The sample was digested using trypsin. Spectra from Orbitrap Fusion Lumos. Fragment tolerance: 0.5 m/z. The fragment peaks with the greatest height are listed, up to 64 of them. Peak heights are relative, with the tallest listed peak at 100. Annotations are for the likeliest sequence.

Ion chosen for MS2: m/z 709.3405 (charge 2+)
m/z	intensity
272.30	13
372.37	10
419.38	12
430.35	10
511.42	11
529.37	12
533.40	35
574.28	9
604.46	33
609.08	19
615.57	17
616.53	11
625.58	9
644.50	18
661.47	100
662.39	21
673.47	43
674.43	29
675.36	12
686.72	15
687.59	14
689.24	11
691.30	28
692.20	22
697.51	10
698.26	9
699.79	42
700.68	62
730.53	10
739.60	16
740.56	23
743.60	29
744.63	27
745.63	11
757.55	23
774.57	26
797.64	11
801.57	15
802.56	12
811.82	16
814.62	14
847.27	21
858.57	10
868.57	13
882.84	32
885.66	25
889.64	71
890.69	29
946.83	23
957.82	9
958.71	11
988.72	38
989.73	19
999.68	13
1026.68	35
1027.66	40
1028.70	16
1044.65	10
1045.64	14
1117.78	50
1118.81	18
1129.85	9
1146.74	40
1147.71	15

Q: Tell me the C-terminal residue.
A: R = arginine.

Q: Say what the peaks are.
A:
mz,ion
272.30,y_2
419.38,y_3
533.40,y_4
604.46,y_5
661.47,y_6
774.57,y_7
889.64,y_8
988.72,y_9
1117.78,y_10
609.08,y_11++
430.35,b_4
529.37,b_5
644.50,b_6
757.55,b_7
814.62,b_8
885.66,b_9
999.68,b_10
1146.74,b_11
511.42,b_5-H2O
739.60,b_7-H2O
740.56,b_7-NH3
797.64,b_8-NH3
868.57,b_9-NH3
700.68,prec-H2O++
662.39,y_6 iso1
890.69,y_8 iso1
989.73,y_9 iso1
1118.81,y_10 iso1
1147.71,b_11 iso1

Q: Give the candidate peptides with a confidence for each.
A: NSVEVDLGANM(+15.99)PR
Confidence in the match: 99%
Other possibilities: none

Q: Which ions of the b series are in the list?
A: b4, b5, b6, b7, b8, b9, b10 and b11.

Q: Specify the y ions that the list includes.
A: y2, y3, y4, y5, y6, y7, y8, y9, y10 and y11.

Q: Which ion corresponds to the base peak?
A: m/z 661.47, ion y_6, the last 6 residues (GANMPR), charge 1+.

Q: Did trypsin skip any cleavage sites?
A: Missed sites: 0.